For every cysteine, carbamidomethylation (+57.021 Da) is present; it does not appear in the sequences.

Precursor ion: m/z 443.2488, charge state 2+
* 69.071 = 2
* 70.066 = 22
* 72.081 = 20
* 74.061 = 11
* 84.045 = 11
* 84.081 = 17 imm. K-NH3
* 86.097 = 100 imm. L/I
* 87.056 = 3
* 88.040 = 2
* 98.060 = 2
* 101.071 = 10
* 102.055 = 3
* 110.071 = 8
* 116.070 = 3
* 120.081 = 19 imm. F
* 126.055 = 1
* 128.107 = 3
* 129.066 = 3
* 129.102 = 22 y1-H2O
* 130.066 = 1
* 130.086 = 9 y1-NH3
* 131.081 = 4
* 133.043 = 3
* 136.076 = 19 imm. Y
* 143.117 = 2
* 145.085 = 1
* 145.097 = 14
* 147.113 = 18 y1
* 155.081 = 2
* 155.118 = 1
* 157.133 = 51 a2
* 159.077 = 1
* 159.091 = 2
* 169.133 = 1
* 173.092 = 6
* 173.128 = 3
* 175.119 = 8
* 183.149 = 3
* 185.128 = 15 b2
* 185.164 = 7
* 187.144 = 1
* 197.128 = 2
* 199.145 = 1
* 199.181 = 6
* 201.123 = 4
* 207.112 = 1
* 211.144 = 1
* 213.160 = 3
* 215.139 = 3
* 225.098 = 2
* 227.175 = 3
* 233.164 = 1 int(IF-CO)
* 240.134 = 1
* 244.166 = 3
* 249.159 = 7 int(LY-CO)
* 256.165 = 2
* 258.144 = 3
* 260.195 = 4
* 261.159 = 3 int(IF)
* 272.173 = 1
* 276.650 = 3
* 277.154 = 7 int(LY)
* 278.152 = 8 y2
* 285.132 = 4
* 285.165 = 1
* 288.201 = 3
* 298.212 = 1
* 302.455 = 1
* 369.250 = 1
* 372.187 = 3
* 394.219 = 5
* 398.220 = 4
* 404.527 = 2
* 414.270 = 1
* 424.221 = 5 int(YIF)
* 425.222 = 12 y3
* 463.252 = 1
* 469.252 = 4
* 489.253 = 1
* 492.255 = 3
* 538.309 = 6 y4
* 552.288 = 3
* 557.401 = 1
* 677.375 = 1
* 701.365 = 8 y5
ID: ALYIFMK - 99%
Modifications: none
Molecular formula: C44H68N8O9S
Mass error: +0.1 ppm
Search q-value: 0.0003
Protein: glutathione transferase (100118227, A0A7M6UDL9)
Protein positions: 16-22
Organism: Nasonia vitripennis
Measured neutral mass: 884.483 Da

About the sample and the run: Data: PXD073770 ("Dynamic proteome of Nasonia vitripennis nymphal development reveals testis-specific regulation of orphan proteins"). Taxonomy: Nasonia vitripennis. The digesting enzyme was trypsin. Tandem mass spectra were obtained on Q Exactive HF.